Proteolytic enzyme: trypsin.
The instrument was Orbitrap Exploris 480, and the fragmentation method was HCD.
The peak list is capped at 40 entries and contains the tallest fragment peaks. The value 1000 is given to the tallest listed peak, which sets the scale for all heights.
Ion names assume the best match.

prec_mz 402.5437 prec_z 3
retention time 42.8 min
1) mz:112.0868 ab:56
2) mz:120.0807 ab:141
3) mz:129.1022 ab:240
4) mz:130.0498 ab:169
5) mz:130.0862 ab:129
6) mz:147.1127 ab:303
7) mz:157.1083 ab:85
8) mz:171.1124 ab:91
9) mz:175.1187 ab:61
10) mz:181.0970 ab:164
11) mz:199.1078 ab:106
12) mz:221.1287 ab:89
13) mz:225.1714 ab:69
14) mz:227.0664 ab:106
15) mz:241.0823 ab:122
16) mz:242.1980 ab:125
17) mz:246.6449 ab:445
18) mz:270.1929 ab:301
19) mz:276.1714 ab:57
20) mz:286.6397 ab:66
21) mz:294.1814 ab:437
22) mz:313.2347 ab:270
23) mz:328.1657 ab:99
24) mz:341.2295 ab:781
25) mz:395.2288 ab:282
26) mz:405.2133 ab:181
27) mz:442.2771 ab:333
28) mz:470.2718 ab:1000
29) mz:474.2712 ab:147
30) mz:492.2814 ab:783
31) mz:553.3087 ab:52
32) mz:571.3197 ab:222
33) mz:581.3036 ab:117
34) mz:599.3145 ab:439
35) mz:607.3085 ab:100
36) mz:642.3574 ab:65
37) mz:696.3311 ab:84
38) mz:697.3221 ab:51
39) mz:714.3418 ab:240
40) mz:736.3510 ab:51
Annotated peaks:
y_1 147.1127
y_2 294.1814
y_3 395.2288
y_4 492.2814
y_4²⁺ 246.6449
y_5 607.3085
y_6 736.3510
b_2 270.1929
b_3 341.2295
b_4 470.2718
b_5 599.3145
b_6 714.3418
y_1-H2O 129.1022
y_1-NH3 130.0862
y_2-H2O 276.1714
y_4-H2O 474.2712
b_5-H2O 581.3036
b_6-H2O 696.3311
a_2 242.1980
a_3 313.2347
a_4 442.2771
a_5 571.3197
int PT-CO 171.1124
int PT-H2O 181.0970
int PT 199.1078
imm(R-NH3) 112.0868
imm(F) 120.0807
Sequence: RLAEEDPTFK - 0.99
Formula: C53H84N14O18
Precursor mass error: +0.4 ppm
Specificity: one end was not made by the enzyme
Residues whose order the peaks leave open: R1-L2